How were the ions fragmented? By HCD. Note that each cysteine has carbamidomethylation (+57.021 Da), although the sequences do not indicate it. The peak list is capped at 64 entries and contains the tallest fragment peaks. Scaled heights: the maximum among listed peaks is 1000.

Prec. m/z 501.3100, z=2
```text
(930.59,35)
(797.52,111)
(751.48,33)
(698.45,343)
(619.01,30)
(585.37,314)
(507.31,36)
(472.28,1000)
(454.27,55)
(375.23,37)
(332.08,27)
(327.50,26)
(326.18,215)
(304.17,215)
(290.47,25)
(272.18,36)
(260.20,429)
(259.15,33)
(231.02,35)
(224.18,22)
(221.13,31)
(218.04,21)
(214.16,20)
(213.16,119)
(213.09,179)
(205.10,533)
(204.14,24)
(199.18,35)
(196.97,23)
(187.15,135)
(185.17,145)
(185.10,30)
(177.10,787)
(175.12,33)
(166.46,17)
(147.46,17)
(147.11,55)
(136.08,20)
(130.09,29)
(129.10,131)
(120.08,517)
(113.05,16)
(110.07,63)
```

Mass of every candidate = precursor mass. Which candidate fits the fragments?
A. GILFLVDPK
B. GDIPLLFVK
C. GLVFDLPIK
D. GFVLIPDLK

D
Match counts for b and y ions: 1 for A, 1 for B, 3 for C and 9 for D.

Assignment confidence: 99%
What each peak is: y4 at 472.28, a2 at 177.10, b2 at 205.10, immonium F at 120.08, y2 at 260.20, y6 at 698.45, y5 at 585.37, b3 at 304.17, int IPD at 326.18, int PD at 213.09, int VL-CO at 185.17, y1-H2O at 129.10, int VL at 213.16, y7 at 797.52, y4-H2O at 454.27, y1 at 147.11, y3 at 375.23, int PD-CO at 185.10, y1-NH3 at 130.09